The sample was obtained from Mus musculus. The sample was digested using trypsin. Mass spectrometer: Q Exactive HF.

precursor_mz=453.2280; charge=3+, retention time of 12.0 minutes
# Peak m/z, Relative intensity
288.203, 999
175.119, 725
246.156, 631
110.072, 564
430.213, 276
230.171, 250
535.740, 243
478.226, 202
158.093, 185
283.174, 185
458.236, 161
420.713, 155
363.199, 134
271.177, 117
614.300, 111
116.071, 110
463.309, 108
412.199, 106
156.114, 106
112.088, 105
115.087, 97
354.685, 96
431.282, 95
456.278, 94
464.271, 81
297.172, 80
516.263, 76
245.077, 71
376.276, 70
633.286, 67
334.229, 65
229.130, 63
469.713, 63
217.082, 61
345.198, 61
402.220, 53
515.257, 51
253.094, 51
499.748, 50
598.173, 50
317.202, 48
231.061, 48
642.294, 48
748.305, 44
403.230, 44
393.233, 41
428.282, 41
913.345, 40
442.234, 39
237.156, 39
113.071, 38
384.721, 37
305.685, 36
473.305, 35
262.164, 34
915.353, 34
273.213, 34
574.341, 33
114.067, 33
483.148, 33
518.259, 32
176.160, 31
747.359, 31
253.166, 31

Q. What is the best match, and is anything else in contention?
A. [TMT6plex]-SRHDDDDIR
Confidence: secure, 99%

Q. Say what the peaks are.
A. y1 +R (175.119) | y2 +I (288.203) | y3 +D (403.230) | y4 +D (518.259) | y5 +D (633.286) | b1 +[TMT6plex]-S (317.202) | b2 +R (473.305) | b2^2+ (237.156) | b3^2+ +H (305.685) | b4^2+ +D (363.199) | b5^2+ +D (420.713) | b6^2+ +D (478.226) | b7^2+ +D (535.740) | y1-NH3 (158.093) | y2-NH3 (271.177) | b2-NH3 (456.278) | b3-NH3^2+ (297.172) | b4-NH3^2+ (354.685) | b5-NH3^2+ (412.199) | b6-NH3^2+ (469.713) | internal DD (231.061) | internal HD (253.094) | internal HDDD (483.148) | imm. H (110.072) | imm. R-NH3 (112.088) | tag ion (230.171)

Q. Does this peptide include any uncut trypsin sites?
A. Yes; the enzyme missed 1, after R2.

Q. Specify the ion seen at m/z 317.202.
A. Peak at m/z 317.202, assigned b1: the first residue (S), charge 1+.

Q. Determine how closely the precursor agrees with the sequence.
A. Theoretical m/z 453.2268; mass error +2.7 ppm.

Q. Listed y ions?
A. y1, y2, y3, y4 and y5.